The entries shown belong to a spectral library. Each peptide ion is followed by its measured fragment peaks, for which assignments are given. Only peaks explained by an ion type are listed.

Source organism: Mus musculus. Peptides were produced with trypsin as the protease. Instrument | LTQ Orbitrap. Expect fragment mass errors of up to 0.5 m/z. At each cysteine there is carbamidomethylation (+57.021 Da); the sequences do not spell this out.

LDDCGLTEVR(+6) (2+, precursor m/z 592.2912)
x:280.24; h:32.7; label:y2
x:409.48; h:15.4; label:y3
x:478.11; h:30.3; label:y8^2+
x:504.15; h:47.4; label:b4
x:510.43; h:99.1; label:y4
x:561.26; h:30.3; label:b5
x:583.08; h:100.0; label:precursor-18^2+
x:656.26; h:12.4; label:b6-18
x:674.39; h:51.1; label:b6
x:680.52; h:60.8; label:y6
x:775.34; h:51.1; label:b7
x:776.39; h:16.1; label:b7 isotope
x:840.42; h:29.5; label:y7
x:841.23; h:10.7; label:y7 isotope
x:955.42; h:62.5; label:y8
x:1003.45; h:23.1; label:b9
x:1004.33; h:14.2; label:b9 isotope
x:1070.37; h:21.5; label:y9
How sure: 99%

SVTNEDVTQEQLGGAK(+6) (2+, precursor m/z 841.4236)
x:451.35; h:13.7; label:y5
x:460.14; h:8.5; label:y9-18^2+
x:579.37; h:8.4; label:y6
x:708.20; h:16.2; label:y7
x:728.09; h:8.8; label:b7-17
x:745.13; h:10.2; label:b7
x:748.34; h:31.9; label:y14^2+
x:937.36; h:100.0; label:y9
x:974.35; h:11.7; label:b9
x:1036.32; h:18.8; label:y10
x:1085.45; h:8.1; label:b10-18
x:1151.42; h:6.1; label:y11
x:1231.24; h:13.4; label:b11
x:1344.52; h:16.0; label:b12
x:1401.50; h:10.6; label:b13
How sure: 99%

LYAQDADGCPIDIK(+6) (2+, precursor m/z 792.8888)
x:266.16; h:8.7; label:y2
x:381.23; h:8.4; label:y3
x:494.14; h:5.9; label:y4
x:563.32; h:8.0; label:a5
x:591.36; h:53.0; label:y5
x:619.23; h:6.1; label:y11^2+
x:645.30; h:23.3; label:b6-17
x:654.79; h:16.7; label:y12^2+
x:749.22; h:100.0; label:a7
x:808.49; h:7.0; label:y7
x:923.19; h:16.7; label:y8
x:994.25; h:37.5; label:b9 or y9
x:1109.39; h:27.0; label:y10
x:1204.38; h:13.4; label:b11
x:1308.55; h:10.8; label:y12
x:1319.14; h:26.3; label:b12
x:1432.35; h:10.0; label:b13
How sure: 99%

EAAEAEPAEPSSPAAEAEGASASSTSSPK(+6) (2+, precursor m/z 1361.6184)
x:601.12; h:5.5; label:b6
x:612.25; h:7.2; label:y6
x:699.24; h:7.7; label:y7
x:769.14; h:4.5; label:b8
x:770.47; h:7.1; label:y8
x:857.20; h:16.9; label:y9
x:880.05; h:6.5; label:b9-18
x:898.14; h:14.2; label:b9
x:985.35; h:10.0; label:y11
x:1061.36; h:48.1; label:y23^2+
x:1114.39; h:7.9; label:y12
x:1161.40; h:9.3; label:y25^2+
x:1169.30; h:6.7; label:b12
x:1185.44; h:12.3; label:y13
x:1261.58; h:6.7; label:y27^2+
x:1553.46; h:12.6; label:y17
x:1554.54; h:6.4; label:y17 isotope
x:1737.53; h:5.8; label:b18
x:1824.60; h:100.0; label:y20
x:1825.57; h:65.7; label:y20 isotope
x:1953.55; h:12.7; label:y21
How sure: 99%